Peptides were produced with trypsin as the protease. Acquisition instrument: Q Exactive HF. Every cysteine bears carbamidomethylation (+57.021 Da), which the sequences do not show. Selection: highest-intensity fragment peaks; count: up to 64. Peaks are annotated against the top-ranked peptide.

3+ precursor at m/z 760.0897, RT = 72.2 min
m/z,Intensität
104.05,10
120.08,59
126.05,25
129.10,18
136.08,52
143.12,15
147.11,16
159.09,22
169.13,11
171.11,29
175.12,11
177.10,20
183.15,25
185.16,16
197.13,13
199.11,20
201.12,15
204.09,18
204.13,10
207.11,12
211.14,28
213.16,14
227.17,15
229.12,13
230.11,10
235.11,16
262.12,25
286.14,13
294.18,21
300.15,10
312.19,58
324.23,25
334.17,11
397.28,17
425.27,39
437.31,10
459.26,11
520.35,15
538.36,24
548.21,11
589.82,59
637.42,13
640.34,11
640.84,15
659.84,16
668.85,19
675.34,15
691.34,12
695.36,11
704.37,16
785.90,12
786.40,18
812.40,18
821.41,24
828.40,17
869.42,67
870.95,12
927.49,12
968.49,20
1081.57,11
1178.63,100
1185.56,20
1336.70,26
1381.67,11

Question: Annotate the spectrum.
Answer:
136.08  Y immonium
171.11  a2
175.12  y1
183.15  int. PL-CO
185.16  int. LV-CO
199.11  b2
207.11  int. AY-CO
211.14  int. PL
213.16  int. LV
227.17  int. LL
230.11  int. AGT
235.11  int. AY
294.18  b3-H2O
312.19  b3
324.23  int. PLL
334.17  int. VAY
397.28  a4
425.27  b4
437.31  int. PLLL
459.26  y4
520.35  b5-H2O
538.36  b5
589.82  y11^2
637.42  b6
640.34  y12^2
640.84  y12^2 isotope
659.84  y13-H2O^2
668.85  y13^2
675.34  y6
695.36  y14-H2O^2
704.37  y14^2
785.90  y15^2
786.40  y15^2 isotope
812.40  y7
821.41  y16^2
869.42  y8
870.95  y17^2
927.49  y18^2
968.49  y9
1081.57  y10
1178.63  y11
1336.70  y13

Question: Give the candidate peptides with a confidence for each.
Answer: TPLLLVAYAGTPLVGHTDNLGR
Est. probability: 99%

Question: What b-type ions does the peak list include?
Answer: b2, b3, b4, b5 and b6.

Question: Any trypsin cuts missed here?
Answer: The peptide contains none.

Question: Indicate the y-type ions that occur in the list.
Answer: y1, y4, y6, y7, y8, y9, y10, y11, y12, y13, y14, y15, y16, y17 and y18.